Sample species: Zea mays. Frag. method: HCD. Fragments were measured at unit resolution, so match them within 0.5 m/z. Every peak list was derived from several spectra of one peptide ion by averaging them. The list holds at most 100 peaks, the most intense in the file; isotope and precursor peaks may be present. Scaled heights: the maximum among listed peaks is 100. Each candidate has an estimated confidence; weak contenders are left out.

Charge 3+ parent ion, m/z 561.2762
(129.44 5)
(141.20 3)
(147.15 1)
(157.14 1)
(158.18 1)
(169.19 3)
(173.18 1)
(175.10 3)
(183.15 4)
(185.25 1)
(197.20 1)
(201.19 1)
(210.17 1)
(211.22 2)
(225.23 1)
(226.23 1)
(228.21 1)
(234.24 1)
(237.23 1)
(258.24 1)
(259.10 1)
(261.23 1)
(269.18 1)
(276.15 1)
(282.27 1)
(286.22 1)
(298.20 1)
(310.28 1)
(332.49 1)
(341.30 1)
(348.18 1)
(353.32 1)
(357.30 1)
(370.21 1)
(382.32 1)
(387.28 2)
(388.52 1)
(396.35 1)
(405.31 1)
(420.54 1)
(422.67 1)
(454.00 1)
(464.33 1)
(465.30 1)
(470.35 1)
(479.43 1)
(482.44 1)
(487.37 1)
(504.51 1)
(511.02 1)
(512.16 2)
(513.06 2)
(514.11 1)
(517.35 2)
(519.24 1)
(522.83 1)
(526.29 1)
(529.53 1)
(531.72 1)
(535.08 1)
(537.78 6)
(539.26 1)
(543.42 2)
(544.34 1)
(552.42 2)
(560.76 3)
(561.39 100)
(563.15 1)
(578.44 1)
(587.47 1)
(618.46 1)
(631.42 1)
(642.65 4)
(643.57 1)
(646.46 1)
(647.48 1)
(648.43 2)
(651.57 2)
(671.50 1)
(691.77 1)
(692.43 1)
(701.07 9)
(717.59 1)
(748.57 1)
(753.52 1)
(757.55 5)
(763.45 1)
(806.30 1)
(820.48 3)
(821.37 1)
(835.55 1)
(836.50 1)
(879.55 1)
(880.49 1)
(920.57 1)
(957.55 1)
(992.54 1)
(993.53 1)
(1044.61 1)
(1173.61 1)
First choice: APIVQESHGDSGVGSNK - very high, 99%
Chemical formula: C69H112N22O27 | Bonds covered: 14 of 16 | Residues the ladder does not order: S11-V13
Identified fragments: 147.15 y1; 261.23 y2; 348.18 y3; 405.31 y4; 648.43 y7; 763.45 y8; 382.32 y8++; 820.48 y9; 957.55 y10; 479.43 y10++; 1044.61 y11; 522.83 y11++; 1173.61 y12; 587.47 y12++; 651.57 y13++; 701.07 y14++; 757.55 y15++; 806.30 y16++; 537.78 y16+++; 169.19 b2; 282.27 b3; 387.28 y4-H2O; 487.37 y5-NH3; 543.42 y6-H2O; 631.42 y7-NH3; 470.35 y10-H2O++; 578.44 y12-H2O++; 748.57 y15-H2O++; 552.42 b11-H2O++; 141.20 a2; 353.32 a4; 821.37 y9 isotope